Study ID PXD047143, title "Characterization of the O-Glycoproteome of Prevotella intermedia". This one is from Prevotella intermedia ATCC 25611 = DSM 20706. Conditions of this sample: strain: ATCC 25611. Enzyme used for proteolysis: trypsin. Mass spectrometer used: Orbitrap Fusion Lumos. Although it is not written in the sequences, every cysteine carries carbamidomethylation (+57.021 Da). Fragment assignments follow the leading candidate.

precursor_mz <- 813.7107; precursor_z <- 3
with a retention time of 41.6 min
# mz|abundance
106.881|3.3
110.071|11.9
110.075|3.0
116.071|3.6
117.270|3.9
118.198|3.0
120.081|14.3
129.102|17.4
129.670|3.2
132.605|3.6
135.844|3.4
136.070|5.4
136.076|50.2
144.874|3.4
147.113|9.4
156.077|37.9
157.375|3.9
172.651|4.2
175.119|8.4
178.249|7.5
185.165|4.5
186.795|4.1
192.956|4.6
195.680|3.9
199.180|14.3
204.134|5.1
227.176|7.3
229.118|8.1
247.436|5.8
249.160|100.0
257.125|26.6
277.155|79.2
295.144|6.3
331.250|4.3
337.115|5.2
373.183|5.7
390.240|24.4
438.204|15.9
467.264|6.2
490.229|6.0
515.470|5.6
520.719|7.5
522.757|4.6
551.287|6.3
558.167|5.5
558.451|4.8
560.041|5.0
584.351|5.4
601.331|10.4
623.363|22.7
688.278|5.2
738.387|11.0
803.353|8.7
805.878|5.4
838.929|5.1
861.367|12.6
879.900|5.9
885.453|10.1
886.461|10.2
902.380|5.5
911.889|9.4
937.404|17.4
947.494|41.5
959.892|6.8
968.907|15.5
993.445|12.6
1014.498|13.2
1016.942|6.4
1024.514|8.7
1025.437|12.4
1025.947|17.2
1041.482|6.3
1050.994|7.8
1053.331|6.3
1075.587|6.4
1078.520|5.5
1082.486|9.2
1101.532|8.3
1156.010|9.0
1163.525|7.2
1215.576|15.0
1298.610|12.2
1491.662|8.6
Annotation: 156.08 -> y1 +H, 257.13 -> y2 +T, 467.26 -> y4 +PI, 623.36 -> y5 +R, 738.39 -> y6 +D, 885.45 -> y7 +F, 1014.50 -> y8 +E, 1101.53 -> y9 +S, 1215.58 -> y10 +N, 1491.66 -> y12 +EM(+15.99), 803.35 -> y13^2 +N, 968.91 -> y16^2 +DTD, 1025.44 -> y17^2 +L, 1163.53 -> y19^2 +YL, 277.16 -> b2 +LY, 390.24 -> b3 +L, 1298.61 -> y11-CH4SO, 902.38 -> y15-H2O^2, 959.89 -> y16-H2O^2, 993.45 -> y17-CH4SO^2, 1016.94 -> y17-NH3^2, 249.16 -> a2, 199.18 -> int(LL-CO), 227.18 -> int(LL), 229.12 -> int(LD), 110.07 -> Imm-H, 120.08 -> Imm-F, 136.08 -> Imm-Y, 886.46 -> y7 M+1, 1025.95 -> y17^2 M+1
First choice: LYLLDTDNEM(+15.99)NSEFDRPITH (prob. 99%)
Modifications: oxidation on M10
Molecular formula: C105H159N27O38S
Matched intensity: 61%
Bond coverage: 15 of 19
Observed mass: 2438.110 Da
Termini: one end was not made by the enzyme
Residues the ladder does not order: D5-D7, E9-M10, P17-I18